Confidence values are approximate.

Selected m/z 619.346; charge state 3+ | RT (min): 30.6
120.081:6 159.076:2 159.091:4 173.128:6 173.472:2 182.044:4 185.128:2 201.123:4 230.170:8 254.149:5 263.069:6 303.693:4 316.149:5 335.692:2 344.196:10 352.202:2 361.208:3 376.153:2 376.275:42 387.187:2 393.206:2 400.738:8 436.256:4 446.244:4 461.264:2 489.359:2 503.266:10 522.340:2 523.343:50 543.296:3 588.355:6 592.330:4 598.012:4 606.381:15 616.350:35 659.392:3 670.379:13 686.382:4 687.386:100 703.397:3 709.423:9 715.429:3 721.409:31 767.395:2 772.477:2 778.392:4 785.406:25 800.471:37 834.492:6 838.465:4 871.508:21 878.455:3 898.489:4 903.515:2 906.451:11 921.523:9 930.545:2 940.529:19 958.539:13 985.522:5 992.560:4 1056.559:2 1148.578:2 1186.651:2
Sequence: (tmt)-SEGIALASLDM(ox)FK(tmt), 0.99
Mods: a TMT 6/10/11-plex tag on the N-terminus, oxidation on M11 and a TMT 6/10/11-plex tag on K13 | Elemental formula: C77[13C]8H140N16[15N]2O25S | Theoretical neutral mass: 1855.0167 Da | Explained intensity: 85% | Backbone bonds with an ion: 11 of 12 | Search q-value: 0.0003 | Protein: Uracil catabolism protein (CTHT_0027580, G0S764) | Protein positions: 217-229
Peak labels:
y1 +K(tmt): 376.275
y2 +F: 523.343
y3 +M(ox): 670.379
y3(2+): 335.692
y4 +D: 785.406
y4(2+): 393.206
y5 +L: 898.489
y6 +S: 985.522
y7 +A: 1056.559
b2 +(tmt)-SE: 446.244
b3 +G: 503.266
b4 +I: 616.350
b5 +A: 687.386
b6 +L: 800.471
b7 +A: 871.508
b8 +S: 958.539
b10 +LD: 1186.651
y3-64: 606.381
y3-64(2+): 303.693
y4-64: 721.409
y4-18: 767.395
y4-64(2+): 361.208
y5-64: 834.492
y6-64: 921.523
y7-64: 992.560
b8-18: 940.529
a4: 588.355
a5: 659.392
a6: 772.477
a8: 930.545
precursor-64(3+): 598.012
internal-AS: 159.076
internal-SL-28: 173.128
internal-IA: 185.128
internal-SL: 201.123
internal-DM(ox): 263.069
internal-SLD: 316.149
internal-LDM(ox): 376.153
internal-ASLD: 387.187
F immonium: 120.081
cleaved tag: 230.170

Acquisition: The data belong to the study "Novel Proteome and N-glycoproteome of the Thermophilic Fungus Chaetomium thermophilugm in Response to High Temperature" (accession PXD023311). Biological source: Thermochaetoides thermophila. Conditions of this sample: strain: CGMCC 3.17990; material: mycelium; medium: CCM medium; time: 3 days growth; temperature: 30, 50 and 55 °C mixed in one TMT set; fraction: 6. Enzyme used for proteolysis: trypsin. Peptides were fragmented with HCD and the spectra were recorded on Q Exactive Plus.